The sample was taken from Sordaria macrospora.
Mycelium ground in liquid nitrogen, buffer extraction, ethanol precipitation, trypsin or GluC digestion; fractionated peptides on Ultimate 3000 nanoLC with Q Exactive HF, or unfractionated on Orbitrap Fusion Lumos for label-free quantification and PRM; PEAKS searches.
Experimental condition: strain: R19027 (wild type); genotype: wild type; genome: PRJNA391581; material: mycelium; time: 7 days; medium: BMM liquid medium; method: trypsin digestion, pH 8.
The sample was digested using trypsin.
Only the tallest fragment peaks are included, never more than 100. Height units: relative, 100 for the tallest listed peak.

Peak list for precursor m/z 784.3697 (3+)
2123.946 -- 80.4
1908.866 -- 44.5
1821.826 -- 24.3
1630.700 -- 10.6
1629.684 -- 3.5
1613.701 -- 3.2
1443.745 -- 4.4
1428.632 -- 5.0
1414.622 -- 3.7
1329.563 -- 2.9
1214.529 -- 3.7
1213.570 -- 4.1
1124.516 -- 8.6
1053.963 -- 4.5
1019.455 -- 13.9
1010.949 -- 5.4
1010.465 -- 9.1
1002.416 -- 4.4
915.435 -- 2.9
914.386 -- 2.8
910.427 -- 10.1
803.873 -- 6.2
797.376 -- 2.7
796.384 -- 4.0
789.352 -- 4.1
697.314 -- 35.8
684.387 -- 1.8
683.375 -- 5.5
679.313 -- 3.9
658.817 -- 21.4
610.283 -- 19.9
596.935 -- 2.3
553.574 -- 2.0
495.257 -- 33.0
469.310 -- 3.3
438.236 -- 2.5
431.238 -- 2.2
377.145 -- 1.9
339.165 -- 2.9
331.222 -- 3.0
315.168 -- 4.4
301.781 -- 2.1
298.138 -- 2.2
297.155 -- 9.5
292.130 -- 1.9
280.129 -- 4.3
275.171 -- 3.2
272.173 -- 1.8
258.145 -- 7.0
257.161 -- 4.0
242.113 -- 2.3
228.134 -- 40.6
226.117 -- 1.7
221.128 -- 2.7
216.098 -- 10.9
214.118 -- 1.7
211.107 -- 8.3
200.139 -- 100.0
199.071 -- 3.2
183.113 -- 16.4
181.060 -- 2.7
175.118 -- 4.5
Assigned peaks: 200.139: a2, 2123.946: y19, 1908.866: y17, 228.134: b2, 697.314: y6, 495.257: y4, 1821.826: y16, 610.283: y5, 216.098: internal SQ, 910.427: y8, 297.155: b3-18, 211.107: b2-17, 258.145: y2-17, 1053.963: y19-17^2, 315.168: b3, 796.384: y7, 257.161: y2-18, 275.171: y2, 438.236: y3, 298.138: b3-17, 292.130: internal YQ, 214.118: internal NV
Top candidate: NLSQSSENRPDNVNVSN(deam)GYQK (prob. 0.99)
Elemental formula: C95H151N31O39
Error: +3.7 ppm
Matched intensity: 70%
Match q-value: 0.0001
From protein: Zn(2)-C6 fungal-type domain-containing protein (SMACR_00847, A0A8S9A401)
Observed mass: 2350.087 Da